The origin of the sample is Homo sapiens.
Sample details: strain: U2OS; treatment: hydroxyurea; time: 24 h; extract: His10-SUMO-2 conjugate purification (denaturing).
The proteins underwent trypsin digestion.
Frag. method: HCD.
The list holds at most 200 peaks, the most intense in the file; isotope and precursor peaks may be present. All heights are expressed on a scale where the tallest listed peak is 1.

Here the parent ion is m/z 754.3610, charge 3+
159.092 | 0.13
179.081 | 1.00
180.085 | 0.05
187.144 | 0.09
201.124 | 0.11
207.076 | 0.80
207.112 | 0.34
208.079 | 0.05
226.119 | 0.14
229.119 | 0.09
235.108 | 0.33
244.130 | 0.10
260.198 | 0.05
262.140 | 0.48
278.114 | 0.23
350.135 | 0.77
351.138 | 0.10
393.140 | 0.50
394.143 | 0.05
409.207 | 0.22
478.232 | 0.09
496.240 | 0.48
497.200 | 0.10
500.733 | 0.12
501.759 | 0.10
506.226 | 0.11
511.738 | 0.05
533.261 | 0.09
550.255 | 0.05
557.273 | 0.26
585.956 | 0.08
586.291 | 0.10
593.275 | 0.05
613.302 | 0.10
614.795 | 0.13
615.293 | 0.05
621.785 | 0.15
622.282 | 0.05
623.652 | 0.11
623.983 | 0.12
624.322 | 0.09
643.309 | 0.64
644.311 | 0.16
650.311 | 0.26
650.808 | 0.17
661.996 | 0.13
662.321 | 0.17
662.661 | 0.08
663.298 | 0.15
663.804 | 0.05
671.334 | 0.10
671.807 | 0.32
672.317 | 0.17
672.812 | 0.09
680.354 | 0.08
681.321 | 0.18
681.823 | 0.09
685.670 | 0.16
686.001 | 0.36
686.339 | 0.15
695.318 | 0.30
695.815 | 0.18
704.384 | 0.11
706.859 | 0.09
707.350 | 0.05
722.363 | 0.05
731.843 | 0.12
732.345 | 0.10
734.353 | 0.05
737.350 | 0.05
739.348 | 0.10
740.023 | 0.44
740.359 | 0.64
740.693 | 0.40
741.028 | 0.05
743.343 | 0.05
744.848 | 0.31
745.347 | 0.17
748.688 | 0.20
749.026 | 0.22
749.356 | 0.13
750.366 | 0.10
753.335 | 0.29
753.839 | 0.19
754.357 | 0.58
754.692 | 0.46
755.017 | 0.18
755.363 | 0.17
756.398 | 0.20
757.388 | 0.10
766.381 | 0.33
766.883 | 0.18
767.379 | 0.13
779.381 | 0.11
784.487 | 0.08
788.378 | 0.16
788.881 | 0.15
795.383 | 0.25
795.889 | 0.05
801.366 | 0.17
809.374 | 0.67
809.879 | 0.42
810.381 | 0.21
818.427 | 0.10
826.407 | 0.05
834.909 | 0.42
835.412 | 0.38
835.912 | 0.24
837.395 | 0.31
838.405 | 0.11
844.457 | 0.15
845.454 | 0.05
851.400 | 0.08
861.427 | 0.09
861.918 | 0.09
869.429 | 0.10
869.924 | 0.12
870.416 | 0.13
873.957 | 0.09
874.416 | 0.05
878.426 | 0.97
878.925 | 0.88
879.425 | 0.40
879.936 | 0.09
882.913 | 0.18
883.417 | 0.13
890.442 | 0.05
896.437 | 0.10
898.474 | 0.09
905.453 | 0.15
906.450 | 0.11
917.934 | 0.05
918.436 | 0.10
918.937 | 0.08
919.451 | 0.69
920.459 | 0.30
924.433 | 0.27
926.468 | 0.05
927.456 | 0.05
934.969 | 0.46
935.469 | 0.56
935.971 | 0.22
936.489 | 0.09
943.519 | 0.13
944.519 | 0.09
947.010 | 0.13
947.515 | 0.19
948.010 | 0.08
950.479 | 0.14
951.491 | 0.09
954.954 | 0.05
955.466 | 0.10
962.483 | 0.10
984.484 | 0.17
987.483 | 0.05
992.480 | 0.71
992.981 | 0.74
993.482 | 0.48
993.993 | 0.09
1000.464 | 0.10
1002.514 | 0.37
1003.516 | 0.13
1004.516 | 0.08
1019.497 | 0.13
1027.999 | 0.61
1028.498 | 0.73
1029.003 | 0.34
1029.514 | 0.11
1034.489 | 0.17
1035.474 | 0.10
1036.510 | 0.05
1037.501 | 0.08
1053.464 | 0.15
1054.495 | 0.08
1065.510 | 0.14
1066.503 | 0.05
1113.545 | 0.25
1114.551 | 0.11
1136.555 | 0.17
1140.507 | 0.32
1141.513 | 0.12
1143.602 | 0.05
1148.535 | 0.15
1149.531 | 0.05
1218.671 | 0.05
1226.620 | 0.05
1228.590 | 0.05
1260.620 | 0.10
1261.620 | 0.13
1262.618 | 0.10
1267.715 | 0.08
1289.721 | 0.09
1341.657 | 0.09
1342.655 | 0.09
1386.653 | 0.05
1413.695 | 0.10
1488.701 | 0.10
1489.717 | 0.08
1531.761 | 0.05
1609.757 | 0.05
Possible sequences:
#1 [+43.0058]-YADLSHNRLNDYIFSFDK 99%
PTMs: carbamylation on the N-terminus
Monoisotopic mass: 2260.0549 Da
Source protein: Arginine--tRNA ligase, cytoplasmic (RARS1, P54136)
Protein positions: 505-522
Observed mass: 2260.061 Da
Labelled peaks: 262.140 is y2 | 409.207 is y3 | 496.240 is y4 | 643.309 is y5 | 756.398 is y6 | 919.451 is y7 | 1034.489 is y8 | 1148.535 is y9 | 1261.620 is y10 | 1531.761 is y12 | 766.381 is y12²⁺ | 834.909 is y13²⁺ | 878.426 is y14²⁺ | 934.969 is y15²⁺ | 623.652 is y15³⁺ | 992.480 is y16²⁺ | 1027.999 is y17²⁺ | 685.670 is y17³⁺ | 207.076 is b1 | 278.114 is b2 | 393.140 is b3 | 506.226 is b4 | 1000.464 is b8 | 500.733 is b8²⁺ | 1113.545 is b9 | 557.273 is b9²⁺ | 671.807 is b11²⁺ | 244.130 is y2-H2O | 478.232 is y4-H2O | 869.429 is y14-H2O²⁺ | 663.298 is b11-NH3²⁺ | 801.366 is b13-NH3²⁺ | 874.416 is b14-H2O²⁺ | 917.934 is b15-H2O²⁺ | 179.081 is a1 | 748.688 is p-NH3³⁺ | 754.357 is p³⁺ | 201.124 is internal LS | 207.112 is internal FS-CO | 229.119 is internal DL | 235.108 is internal FS | 350.135 is internal SFD | 497.200 is internal FSFD | 180.085 is a1 13C | 208.079 is b1 13C | 351.138 is internal SFD 13C | 394.143 is b3 13C | 623.983 is y15³⁺ 13C | 624.322 is y15³⁺ 13C2 | 644.311 is y5 13C | 663.804 is b11-NH3²⁺ 13C | 686.001 is y17³⁺ 13C | 686.339 is y17³⁺ 13C2 | 749.026 is p-NH3³⁺ 13C | 749.356 is p-NH3³⁺ 13C2 | 754.692 is p³⁺ 13C | 766.883 is y12²⁺ 13C | 767.379 is y12²⁺ 13C2 | 835.412 is y13²⁺ 13C | 835.912 is y13²⁺ 13C2 | 869.924 is y14-H2O²⁺ 13C | 878.925 is y14²⁺ 13C | 879.425 is y14²⁺ 13C2 | 918.436 is b15-H2O²⁺ 13C | 918.937 is b15-H2O²⁺ 13C2 | 920.459 is y7 13C | 935.469 is y15²⁺ 13C | 935.971 is y15²⁺ 13C2 | 992.981 is y16²⁺ 13C | 993.482 is y16²⁺ 13C2 | 1028.498 is y17²⁺ 13C | 1029.003 is y17²⁺ 13C2 | 1029.514 is y17²⁺ 13C3 | 1114.551 is b9 13C | 1149.531 is y9 13C | 1262.618 is y10 13C